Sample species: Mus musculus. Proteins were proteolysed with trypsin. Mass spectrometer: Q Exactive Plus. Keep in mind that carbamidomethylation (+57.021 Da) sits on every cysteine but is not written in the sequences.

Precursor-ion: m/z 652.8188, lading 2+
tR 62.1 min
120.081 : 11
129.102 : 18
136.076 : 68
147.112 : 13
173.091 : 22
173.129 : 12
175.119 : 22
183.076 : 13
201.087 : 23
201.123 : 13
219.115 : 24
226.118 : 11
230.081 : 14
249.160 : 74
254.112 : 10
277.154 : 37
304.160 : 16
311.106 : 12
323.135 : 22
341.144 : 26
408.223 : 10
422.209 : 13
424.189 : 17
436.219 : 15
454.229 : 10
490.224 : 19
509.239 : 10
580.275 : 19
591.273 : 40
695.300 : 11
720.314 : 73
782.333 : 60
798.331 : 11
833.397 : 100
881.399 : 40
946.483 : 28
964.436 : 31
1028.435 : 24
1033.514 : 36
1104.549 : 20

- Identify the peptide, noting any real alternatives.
  EAASLLETGEER
Estimated confidence: high

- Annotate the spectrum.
  173.09 [a2], 173.13 [int(SL-CO)], 175.12 [y1], 183.08 [b2-H2O], 201.09 [b2], 201.12 [int(SL)], 254.11 [b3-H2O], 304.16 [y2], 341.14 [b4-H2O], 454.23 [b5-H2O], 490.22 [y4], 591.27 [y5], 720.31 [y6], 833.40 [y7], 946.48 [y8], 1033.51 [y9], 1104.55 [y10]